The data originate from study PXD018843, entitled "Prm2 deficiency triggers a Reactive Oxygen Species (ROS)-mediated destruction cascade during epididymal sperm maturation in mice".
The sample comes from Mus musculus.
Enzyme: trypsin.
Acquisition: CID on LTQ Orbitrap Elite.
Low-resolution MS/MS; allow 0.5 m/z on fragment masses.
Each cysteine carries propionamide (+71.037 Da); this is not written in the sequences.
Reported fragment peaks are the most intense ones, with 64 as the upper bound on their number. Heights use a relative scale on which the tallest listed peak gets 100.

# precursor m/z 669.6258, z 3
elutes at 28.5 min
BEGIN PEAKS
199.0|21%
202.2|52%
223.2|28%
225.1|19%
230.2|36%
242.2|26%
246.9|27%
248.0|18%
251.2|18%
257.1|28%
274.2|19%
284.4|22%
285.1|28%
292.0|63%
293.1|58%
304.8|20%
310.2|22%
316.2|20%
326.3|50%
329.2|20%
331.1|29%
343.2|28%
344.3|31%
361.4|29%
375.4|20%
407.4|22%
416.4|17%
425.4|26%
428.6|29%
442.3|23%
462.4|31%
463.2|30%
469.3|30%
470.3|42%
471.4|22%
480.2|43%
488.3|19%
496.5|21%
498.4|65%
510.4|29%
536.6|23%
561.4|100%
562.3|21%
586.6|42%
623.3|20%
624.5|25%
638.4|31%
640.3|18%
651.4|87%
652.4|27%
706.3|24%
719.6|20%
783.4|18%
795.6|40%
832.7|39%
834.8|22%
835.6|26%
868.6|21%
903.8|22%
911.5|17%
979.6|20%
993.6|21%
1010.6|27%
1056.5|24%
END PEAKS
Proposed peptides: unidentified